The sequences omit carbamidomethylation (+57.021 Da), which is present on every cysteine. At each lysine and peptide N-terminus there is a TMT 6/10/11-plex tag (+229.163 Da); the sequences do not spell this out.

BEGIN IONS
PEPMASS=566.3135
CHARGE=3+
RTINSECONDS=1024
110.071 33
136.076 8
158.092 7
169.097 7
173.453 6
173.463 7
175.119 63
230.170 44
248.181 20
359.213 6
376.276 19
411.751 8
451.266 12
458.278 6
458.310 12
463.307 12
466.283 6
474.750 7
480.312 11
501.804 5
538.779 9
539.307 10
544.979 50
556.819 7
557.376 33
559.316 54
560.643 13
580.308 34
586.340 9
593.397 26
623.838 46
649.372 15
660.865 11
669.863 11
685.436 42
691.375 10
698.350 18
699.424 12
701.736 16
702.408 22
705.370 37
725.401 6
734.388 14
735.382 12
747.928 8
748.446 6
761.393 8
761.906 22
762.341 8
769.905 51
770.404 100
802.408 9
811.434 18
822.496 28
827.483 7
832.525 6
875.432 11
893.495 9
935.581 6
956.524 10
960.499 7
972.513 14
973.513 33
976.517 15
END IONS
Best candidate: M[+15.9949]PCQLHQVIVAR, 99%
Matched intensity: 35% | Residues whose order the peaks leave open: P2-Q4, I9-A11
Marked peaks:
175.119 y(1)
458.310 y(4)
557.376 y(5)
685.436 y(6)
822.496 y(7)
411.751 y(7)++
935.581 y(8)
660.865 y(11)++
762.341 b(4)
875.432 b(5)
761.906 b(11)++
158.092 y(1)-NH3
698.350 b(4)-CH4SO
811.434 b(5)-CH4SO
544.979 p-CH4SO+++
110.071 immonium H
230.170 tag ion

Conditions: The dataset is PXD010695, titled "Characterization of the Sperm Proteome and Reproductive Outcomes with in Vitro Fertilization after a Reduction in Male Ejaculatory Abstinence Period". The sample was prepared from Homo sapiens. Recorded for this sample: material: sperm from semen; clinical group: normal. The peptides result from digestion with trypsin. Spectra from Orbitrap Fusion, fragmentation method HCD.